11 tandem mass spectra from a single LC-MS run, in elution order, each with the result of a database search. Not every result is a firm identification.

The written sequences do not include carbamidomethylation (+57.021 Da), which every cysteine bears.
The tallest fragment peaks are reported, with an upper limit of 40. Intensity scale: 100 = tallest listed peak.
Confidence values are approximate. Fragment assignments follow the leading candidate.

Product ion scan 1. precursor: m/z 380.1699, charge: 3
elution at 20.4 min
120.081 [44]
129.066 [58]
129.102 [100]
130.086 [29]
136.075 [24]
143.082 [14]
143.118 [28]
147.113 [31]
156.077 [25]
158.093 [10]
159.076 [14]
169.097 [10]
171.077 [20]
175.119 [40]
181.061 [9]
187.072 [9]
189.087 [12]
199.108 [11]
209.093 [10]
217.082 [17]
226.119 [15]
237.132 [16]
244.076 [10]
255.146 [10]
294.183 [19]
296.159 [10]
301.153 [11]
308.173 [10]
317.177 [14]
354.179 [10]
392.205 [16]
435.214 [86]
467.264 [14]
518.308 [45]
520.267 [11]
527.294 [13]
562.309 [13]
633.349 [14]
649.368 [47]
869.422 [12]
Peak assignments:
| m/z | ion |
|---|---|
| 156.077 | y_1 |
| 392.205 | y_3 |
| 317.177 | y_6++ |
| 633.349 | y_6 |
| 562.309 | y_5 |
| 255.146 | y_2 |
Ranking:
1. ECTDAGIHVH: good, 90%

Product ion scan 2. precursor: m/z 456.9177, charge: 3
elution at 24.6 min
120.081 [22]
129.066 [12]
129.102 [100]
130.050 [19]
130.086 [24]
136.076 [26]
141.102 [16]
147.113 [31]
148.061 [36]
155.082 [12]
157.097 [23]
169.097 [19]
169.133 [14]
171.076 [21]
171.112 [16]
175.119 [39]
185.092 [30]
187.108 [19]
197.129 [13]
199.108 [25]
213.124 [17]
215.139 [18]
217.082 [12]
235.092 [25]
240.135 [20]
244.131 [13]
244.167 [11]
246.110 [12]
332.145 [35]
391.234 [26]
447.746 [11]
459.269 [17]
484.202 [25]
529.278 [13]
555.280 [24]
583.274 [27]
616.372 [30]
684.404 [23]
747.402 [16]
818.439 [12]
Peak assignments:
| m/z | ion |
|---|---|
| 175.119 | y_1 |
| 185.092 | b_2 |
| 157.097 | a_2 |
| 459.269 | y_5 |
Ranking:
1. PSRPSAAATAAAAAR: tentative, 40%
2. QQSRSVSSKHPK: speculative, 20%
More than one sequence is compatible with the scan.

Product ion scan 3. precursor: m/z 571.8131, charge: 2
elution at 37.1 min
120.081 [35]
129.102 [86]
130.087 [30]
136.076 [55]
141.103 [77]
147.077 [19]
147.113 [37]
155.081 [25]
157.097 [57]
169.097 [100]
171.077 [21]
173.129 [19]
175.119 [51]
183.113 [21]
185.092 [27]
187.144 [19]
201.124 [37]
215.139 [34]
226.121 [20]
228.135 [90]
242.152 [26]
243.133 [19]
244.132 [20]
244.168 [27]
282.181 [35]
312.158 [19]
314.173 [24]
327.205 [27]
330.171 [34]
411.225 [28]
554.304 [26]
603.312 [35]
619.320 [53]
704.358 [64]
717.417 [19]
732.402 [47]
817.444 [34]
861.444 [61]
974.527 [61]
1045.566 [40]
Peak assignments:
| m/z | ion |
|---|---|
| 169.097 | b_2 |
| 141.103 | a_2 |
| 861.444 | y_7 |
| 974.527 | y_8 |
| 619.320 | y_5 |
| 175.119 | y_1 |
| 732.402 | y_6 |
| 1045.566 | y_9 |
| 282.181 | b_3 |
| 411.225 | b_4 |
| 314.173 | internal ALE |
Ranking:
1. PALEISTQQR: firm, 99%

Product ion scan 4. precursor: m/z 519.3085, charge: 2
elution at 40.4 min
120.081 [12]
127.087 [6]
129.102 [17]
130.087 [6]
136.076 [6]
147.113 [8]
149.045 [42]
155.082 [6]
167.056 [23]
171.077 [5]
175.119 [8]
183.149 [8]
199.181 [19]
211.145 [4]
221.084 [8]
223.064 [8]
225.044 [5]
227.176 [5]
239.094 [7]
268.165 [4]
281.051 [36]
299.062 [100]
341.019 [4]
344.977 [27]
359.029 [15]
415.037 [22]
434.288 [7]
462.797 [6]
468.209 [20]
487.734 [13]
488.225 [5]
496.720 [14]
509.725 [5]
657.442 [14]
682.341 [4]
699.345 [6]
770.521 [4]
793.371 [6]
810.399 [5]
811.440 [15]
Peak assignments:
| m/z | ion |
|---|---|
| 199.181 | a_2 |
| 129.102 | y_1-H2O |
| 120.081 | Imm-F |
| 147.113 | y_1 |
| 130.087 | y_1-NH3 |
| 227.176 | b_2 |
| 682.341 | y_6 |
Ranking:
1. LLKEGTFTK isolated at M+1: tentative, 55%

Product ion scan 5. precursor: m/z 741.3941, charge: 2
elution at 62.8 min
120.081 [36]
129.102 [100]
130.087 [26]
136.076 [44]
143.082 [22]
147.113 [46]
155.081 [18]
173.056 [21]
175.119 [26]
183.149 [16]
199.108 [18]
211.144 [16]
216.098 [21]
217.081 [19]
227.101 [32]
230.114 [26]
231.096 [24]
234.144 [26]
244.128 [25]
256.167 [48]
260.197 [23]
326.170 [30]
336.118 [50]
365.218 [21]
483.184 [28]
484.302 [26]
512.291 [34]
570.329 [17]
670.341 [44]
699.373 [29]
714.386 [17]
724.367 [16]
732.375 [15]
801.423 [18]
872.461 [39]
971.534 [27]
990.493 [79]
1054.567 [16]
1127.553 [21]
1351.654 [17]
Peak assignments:
| m/z | ion |
|---|---|
| 129.102 | y_1-H2O |
| 990.493 | y_9 |
| 256.167 | b_2 |
| 147.113 | y_1 |
| 130.087 | y_1-NH3 |
| 143.082 | b_1 |
| 1127.553 | y_10 |
Ranking:
1. (carb)-VIVHPLNTESAMK: speculative, 35%

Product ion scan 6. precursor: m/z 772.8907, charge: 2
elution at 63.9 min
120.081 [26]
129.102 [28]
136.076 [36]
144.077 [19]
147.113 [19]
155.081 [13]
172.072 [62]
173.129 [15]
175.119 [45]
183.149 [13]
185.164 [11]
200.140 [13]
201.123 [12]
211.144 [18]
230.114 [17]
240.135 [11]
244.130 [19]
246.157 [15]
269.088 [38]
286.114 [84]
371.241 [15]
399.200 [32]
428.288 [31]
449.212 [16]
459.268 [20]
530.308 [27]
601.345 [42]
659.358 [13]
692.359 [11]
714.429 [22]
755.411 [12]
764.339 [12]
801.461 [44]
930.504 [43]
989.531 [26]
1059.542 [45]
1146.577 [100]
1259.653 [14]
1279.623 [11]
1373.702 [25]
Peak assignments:
| m/z | ion |
|---|---|
| 1146.577 | y_11 |
| 286.114 | b_2 |
| 172.072 | b_1 |
| 1059.542 | y_10 |
| 175.119 | y_1 |
| 801.461 | y_8 |
| 930.504 | y_9 |
| 601.345 | y_6 |
| 269.088 | b_2-NH3 |
| 399.200 | b_3 |
| 530.308 | y_5 |
| 1373.702 | y_13 |
| 714.429 | y_7 |
| 459.268 | y_4 |
| 144.077 | a_1 |
| 173.129 | internal LS-CO |
| 246.157 | y_2 |
| 1259.653 | y_12 |
| 201.123 | internal LS |
Ranking:
1. (carb)-QNLSEESLAANVAR: good, 90%

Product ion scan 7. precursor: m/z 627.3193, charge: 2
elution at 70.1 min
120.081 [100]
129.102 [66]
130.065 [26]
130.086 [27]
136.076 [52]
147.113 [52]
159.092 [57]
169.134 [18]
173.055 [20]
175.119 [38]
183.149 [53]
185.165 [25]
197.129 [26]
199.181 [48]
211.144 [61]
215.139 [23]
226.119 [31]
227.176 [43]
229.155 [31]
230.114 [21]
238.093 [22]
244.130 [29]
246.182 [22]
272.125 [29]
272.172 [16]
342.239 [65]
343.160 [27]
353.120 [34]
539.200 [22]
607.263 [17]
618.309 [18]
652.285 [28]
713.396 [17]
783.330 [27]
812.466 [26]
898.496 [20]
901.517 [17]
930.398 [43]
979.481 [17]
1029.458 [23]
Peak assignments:
| m/z | ion |
|---|---|
| 129.102 | y_1-H2O |
| 159.092 | Imm-W |
| 147.113 | y_1 |
| 353.120 | b_3 |
| 229.155 | y_2-NH3 |
| 652.285 | b_5 |
| 343.160 | internal NEV |
| 130.086 | y_1-NH3 |
| 539.200 | b_4 |
| 238.093 | b_2 |
| 246.182 | y_2 |
| 618.309 | precursor-H2O++ |
| 901.517 | y_7 |
Ranking:
1. (carb)-GHDWIINEVK: good, 85%

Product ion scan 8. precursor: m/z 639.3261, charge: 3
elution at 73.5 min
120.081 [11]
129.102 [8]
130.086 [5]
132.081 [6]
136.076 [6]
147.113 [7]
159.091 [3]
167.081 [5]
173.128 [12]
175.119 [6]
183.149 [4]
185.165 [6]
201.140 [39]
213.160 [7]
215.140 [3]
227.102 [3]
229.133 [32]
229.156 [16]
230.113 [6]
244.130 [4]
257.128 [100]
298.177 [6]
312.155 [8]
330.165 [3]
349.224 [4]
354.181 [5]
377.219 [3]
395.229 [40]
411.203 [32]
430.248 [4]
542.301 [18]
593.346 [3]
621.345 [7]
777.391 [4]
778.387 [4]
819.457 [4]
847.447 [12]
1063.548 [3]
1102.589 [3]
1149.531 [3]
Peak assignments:
| m/z | ion |
|---|---|
| 173.128 | a_2 |
| 175.119 | y_1 |
| 1149.531 | y_11 |
Ranking:
1. SILLTTHSMEEADALAGR isolated at M+1: speculative, 25%
2. KDESKPAQNGAKGGAGGGSAK isolated at M+1: speculative, 10%
More than one sequence is compatible with the scan.

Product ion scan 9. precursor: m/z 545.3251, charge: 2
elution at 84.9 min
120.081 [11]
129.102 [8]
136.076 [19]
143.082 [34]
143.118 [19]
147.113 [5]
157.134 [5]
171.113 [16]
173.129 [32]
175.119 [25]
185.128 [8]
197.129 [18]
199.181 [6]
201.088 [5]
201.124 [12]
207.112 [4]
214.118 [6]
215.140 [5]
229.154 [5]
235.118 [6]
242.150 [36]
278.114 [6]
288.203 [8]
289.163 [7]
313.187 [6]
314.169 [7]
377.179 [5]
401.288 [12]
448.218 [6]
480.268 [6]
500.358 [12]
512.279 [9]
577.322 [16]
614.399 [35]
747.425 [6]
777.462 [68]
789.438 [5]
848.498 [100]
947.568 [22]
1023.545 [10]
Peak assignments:
| m/z | ion |
|---|---|
| 848.498 | y_7 |
| 777.462 | y_6 |
| 242.150 | b_3 |
| 614.399 | y_5 |
| 143.082 | b_2 |
| 175.119 | y_1 |
| 947.568 | y_8 |
| 143.118 | internal AV-CO |
| 136.076 | Imm-Y |
| 171.113 | internal AV |
| 500.358 | y_4 |
| 401.288 | y_3 |
| 288.203 | y_2 |
| 214.118 | internal NV |
| 313.187 | b_4 |
| 278.114 | internal YN |
| 448.218 | internal VAYN |
| 377.179 | internal YNV |
Ranking:
1. AAVAYNVLLR: firm, 99%

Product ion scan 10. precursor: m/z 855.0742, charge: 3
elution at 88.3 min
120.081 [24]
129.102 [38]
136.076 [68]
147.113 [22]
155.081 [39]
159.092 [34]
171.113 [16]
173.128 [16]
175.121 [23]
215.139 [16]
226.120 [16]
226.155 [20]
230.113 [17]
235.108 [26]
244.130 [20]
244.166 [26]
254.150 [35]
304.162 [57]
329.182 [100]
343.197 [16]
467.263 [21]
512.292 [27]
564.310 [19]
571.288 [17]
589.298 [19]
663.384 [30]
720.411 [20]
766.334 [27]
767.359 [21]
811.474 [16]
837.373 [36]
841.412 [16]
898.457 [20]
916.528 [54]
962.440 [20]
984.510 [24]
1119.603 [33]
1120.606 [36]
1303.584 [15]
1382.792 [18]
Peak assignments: none made
Ranking: not identified

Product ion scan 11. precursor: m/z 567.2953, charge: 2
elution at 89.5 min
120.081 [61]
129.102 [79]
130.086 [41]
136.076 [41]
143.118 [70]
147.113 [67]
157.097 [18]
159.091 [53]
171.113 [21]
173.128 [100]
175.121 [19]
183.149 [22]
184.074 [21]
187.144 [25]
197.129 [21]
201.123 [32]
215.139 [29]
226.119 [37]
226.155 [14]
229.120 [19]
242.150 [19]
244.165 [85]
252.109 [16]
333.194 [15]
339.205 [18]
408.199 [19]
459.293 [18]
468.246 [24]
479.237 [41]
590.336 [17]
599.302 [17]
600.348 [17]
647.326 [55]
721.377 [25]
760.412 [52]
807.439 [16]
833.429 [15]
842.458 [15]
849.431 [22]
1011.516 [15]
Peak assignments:
| m/z | ion |
|---|---|
| 129.102 | a_1 |
| 147.113 | y_1 |
| 130.086 | y_1-NH3 |
| 721.377 | y_7 |
| 849.431 | y_8 |
| 242.150 | internal AGI |
| 157.097 | b_1 |
| 459.293 | y_5 |
| 590.336 | y_6 |
Ranking:
1. (carb)-LQQMMAAGIK: good, 90%

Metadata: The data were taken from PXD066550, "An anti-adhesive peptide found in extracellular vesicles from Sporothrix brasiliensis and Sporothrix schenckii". Derived from Sporothrix sp. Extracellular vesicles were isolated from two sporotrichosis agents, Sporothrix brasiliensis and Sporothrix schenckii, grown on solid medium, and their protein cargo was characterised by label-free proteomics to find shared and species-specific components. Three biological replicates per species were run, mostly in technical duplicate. EVs lyophilized, bead-lysed in 8 M urea, reduced (DTT), alkylated (iodoacetamide), trypsin-digested, stage-tip desalted; nanoLC C18 90-min gradient on Orbitrap Exploris 480, DDA with HCD. Enzyme used for proteolysis: trypsin. Peptides were fragmented with HCD and the spectra were recorded on Orbitrap Exploris 480.